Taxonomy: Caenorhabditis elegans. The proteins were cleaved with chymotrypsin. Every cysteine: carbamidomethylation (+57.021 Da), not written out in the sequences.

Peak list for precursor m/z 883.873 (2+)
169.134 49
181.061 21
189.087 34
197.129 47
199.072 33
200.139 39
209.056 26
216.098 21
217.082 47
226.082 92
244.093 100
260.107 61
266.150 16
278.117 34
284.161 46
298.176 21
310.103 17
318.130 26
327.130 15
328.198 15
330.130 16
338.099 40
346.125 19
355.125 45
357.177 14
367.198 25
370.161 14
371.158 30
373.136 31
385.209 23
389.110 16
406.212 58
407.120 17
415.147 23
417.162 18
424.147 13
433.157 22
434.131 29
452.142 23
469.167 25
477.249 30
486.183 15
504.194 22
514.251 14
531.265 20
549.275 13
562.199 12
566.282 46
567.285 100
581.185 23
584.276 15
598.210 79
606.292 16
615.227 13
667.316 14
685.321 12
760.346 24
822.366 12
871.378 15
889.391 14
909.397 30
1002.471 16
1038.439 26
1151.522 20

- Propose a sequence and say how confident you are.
  1. ENENELESSEEAKQM (99%)

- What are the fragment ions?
  216.098 a2 | 226.082 b2-H2O | 244.093 b2 | 260.107 y2-H2O | 278.117 y2 | 328.198 int(AKQ) | 330.130 int(EEA) | 346.125 int(SEE) | 355.125 b3-H2O | 357.177 int(NEL) | 373.136 b3 | 406.212 y3 | 417.162 int(SEEA) | 433.157 int(ESSE) | 469.167 b4-H2O | 477.249 y4 | 598.210 b5-H2O | 606.292 y5 | 822.366 y7 | 909.397 y8 | 1038.439 y9 | 1151.522 y10

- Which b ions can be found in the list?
  b2 and b3.

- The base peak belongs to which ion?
  You are looking at b2 at m/z 244.093, which corresponds to the first 2 residues (EN), charge 1+.

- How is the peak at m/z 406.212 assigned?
  The peak at m/z 406.212 comes from y3, that is, the last 3 residues (KQM), charge 1+.

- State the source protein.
  Mitochondrial Ribosomal Protein, Small (mrps-30, O61818), residues 380 to 394.